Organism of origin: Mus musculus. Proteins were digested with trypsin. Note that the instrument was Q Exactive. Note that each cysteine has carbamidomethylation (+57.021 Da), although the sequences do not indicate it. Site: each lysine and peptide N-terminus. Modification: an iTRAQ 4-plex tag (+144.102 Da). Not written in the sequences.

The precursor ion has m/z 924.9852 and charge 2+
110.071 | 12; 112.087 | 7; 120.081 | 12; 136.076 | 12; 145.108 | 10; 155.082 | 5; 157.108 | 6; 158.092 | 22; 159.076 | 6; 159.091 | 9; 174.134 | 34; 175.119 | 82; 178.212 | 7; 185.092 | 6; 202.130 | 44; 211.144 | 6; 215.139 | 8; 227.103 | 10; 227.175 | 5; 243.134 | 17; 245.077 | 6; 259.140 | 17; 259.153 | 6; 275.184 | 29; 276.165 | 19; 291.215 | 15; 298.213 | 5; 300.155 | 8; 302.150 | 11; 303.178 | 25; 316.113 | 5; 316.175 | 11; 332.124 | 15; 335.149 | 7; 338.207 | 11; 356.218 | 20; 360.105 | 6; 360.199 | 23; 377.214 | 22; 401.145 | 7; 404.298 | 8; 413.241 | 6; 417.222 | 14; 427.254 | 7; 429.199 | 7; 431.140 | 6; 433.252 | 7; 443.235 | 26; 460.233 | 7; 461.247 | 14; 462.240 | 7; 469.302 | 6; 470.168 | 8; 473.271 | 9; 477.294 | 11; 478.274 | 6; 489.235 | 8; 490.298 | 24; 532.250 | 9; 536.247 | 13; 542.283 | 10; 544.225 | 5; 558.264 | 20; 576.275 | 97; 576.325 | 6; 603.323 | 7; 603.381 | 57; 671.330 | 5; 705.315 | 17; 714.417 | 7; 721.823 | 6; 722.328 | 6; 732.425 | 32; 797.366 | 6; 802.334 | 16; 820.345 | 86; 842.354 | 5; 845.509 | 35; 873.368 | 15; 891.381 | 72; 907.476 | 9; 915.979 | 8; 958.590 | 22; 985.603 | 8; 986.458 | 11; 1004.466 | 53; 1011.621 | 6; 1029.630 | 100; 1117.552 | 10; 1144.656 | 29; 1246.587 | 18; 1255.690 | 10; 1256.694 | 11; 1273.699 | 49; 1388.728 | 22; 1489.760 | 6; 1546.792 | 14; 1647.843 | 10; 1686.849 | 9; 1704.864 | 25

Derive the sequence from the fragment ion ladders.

Precursor m/z 924.9852, charge 2+, neutral mass 1847.956 Da.

Here is the y series, read from the C-terminus and starting from water plus a proton (19.018):
y1 175.119: +156.101 = R
y2 276.165: +101.046 = T
y3 377.214: +101.049 = T
y4 490.298: +113.084 = L/I
y5 603.381: +113.083 = L/I
y6 732.425: +129.044 = E
y7 845.509: +113.084 = L/I
y8 958.590: +113.081 = L/I
y9 1029.630: +71.040 = A
y10 1144.656: +115.026 = D
y11 1273.699: +129.043 = E
y12 1388.728: +115.029 = D
y13 1489.760: +101.032 = T
y14 1546.792: +57.032 = G
y15 1647.843: +101.051 = T
The last y ion falls 201.12 short of MH+, which corresponds to G with the terminal +144.10

b ladder, read from the N-terminal end, beginning with a proton (1.007):
b1 202.130: +201.123 = G with the terminal +144.10
b2 303.178: +101.048 = T
b3 360.199: +57.021 = G
b4 461.247: +101.048 = T
b5 576.275: +115.028 = D
b6 705.315: +129.040 = E
b7 820.345: +115.030 = D
b8 891.381: +71.036 = A
b9 1004.466: +113.085 = L/I
b10 1117.552: +113.086 = L/I
b11 1246.587: +129.035 = E

For the matched peptide, GTGTDEDALIEILTTR, the calculated mass is 1847.960 Da. The steps do not tell L from I, so the letters chosen there are not shown by the ladders.

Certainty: confident, 99%
Peaks accounted for: 1029.63 = y9, 576.28 = b5, 820.35 = b7, 175.12 = y1, 891.38 = b8, 603.38 = y5, 1004.47 = b9, 1273.70 = y11, 202.13 = b1, 845.51 = y7, 174.13 = a1, 732.43 = y6, 1144.66 = y10, 275.18 = a2, 443.24 = b4-H2O, 303.18 = b2, 490.30 = y4, 360.20 = b3, 958.59 = y8, 1388.73 = y12, 158.09 = y1-NH3, 377.21 = y3, 356.22 = int(LIE), 558.26 = b5-H2O, 276.17 = y2, 1246.59 = b11, 705.32 = b6, 259.14 = y2-NH3, 243.13 = int(IE), 802.33 = b7-H2O, 873.37 = b8-H2O, 461.25 = b4, 1546.79 = y14, 1256.69 = y11-H2O isotope, 986.46 = b9-H2O, 338.21 = int(LIE-H2O), 1117.55 = b10, 1255.69 = y11-H2O, 1647.84 = y15, 145.11 = cleaved tag, 473.27 = y4-NH3, 915.98 = p-H2O 2+, 215.14 = int(LT), 300.16 = int(DAL), 433.25 = a4, 429.20 = int(EDAL), 427.25 = int(ALIE), 112.09 = imm R-NH3, 714.42 = y6-H2O, 469.30 = int(LIEI), 1489.76 = y13, 413.24 = int(DALI), 157.11 = y1-H2O, 431.14 = int(DEDA), 245.08 = int(DE), 159.08 = int(TG), 360.11 = int(DED), 1011.62 = y9-H2O, 227.18 = int(LI), 316.11 = int(EDA), 298.21 = int(ALI)